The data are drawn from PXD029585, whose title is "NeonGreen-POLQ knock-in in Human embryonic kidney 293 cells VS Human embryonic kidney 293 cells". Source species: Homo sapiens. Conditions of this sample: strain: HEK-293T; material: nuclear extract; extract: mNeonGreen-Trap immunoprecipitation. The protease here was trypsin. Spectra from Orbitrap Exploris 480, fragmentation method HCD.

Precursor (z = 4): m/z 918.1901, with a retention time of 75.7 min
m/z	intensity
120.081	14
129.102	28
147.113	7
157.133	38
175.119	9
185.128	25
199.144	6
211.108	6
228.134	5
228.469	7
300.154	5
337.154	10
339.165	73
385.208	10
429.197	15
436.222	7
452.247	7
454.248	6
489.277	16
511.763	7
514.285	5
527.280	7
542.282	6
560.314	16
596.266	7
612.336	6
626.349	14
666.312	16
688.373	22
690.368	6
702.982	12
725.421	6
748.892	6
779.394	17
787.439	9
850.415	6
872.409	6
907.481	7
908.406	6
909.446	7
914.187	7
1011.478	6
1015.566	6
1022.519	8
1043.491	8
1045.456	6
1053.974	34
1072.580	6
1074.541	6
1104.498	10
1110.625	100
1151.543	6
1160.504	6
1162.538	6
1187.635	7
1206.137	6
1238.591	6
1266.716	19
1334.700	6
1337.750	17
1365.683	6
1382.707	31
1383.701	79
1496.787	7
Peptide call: ALEDLAGFKELFQTPGHTEESMTDDKITEVSCK
Estimated probability: 99%
Mods: none | Molecular formula: C158H249N39O57S2 | Monoisotopic mass: 3668.7226 Da | Precursor error: +2.4 ppm | Cleavages seen: 17 of 32 | Organism: Homo sapiens | Order not fixed by the main ion series: A1-L2, E3-D4, A6-E10, P15-H17, T18-M22, T23-D24, T28-E29, S31-C32
Fragment matches: a2 157.133 | y19++ 1053.974 | y1-H2O 129.102 | b2 185.128 | y7 779.394 | y6 666.312 | b4 429.197 | Imm-F 120.081 | y19+++ 702.982 | y3 337.154 | y20++ 1104.498 | y9 1022.519 | y28+++ 1043.491 | y9++ 511.763 | y1 147.113 | y4 436.222 | b11 1187.635 | y11 1238.591 | b10 1074.541 | y19-NH3++ 1045.456 | y8++ 454.248 | y31+++ 1162.538 | y16++ 908.406 | b12 1334.700 | b5 542.282 | a5 514.285 | internal DLA 300.154